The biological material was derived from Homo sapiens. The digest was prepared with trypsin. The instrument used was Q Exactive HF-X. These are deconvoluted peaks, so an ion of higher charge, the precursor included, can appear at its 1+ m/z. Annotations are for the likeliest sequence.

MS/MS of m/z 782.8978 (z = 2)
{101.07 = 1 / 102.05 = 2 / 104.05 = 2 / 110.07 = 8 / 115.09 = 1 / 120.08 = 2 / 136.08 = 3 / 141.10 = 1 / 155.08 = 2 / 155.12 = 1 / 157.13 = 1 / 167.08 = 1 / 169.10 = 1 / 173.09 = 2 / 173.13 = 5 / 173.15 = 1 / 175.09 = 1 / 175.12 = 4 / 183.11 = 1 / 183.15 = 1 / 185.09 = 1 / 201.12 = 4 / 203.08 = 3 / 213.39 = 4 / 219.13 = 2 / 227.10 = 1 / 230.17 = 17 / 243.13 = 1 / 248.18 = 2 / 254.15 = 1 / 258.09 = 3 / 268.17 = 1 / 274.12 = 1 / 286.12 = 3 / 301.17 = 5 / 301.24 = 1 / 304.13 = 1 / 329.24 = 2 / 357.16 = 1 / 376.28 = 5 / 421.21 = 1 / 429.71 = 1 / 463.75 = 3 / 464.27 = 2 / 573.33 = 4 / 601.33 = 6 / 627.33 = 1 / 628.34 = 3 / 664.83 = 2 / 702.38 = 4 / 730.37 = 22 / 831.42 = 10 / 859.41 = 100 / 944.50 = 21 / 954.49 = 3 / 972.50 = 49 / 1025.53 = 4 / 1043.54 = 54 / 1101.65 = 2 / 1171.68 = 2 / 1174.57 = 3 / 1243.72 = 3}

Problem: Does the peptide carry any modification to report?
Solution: Yes, namely a TMT 6/10/11-plex tag on the N-terminus.

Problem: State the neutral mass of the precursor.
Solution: Taking the proton mass 1.00728 off the m/z and then multiplying by 2 gives 1563.781 Da.

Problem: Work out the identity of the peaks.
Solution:
219.13 y2 +VT
464.27 b2 +(+229.16)-FS
601.33 b3 +H
730.37 b4 +E
859.41 b5 +E
972.50 b6 +I
1043.54 b7 +A
1174.57 b8 +M
102.05 y1-H2O
201.12 y2-H2O
954.49 b6-H2O
1025.53 b7-H2O
664.83 b10-H2O²⁺
573.33 a3
702.38 a4
831.42 a5
944.50 a6
155.08 AT-H2O internal
173.09 AT internal
175.09 AM-CO internal
203.08 AM internal
243.13 EI internal
274.12 AMA internal
286.12 MAT-H2O internal
304.13 MAT internal
104.05 immonium M
110.07 immonium H
120.08 immonium F
230.17 whole tag

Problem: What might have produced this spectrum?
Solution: (+229.16)-FSHEEIAMATVT
How sure: 0.99

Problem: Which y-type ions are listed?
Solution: y2.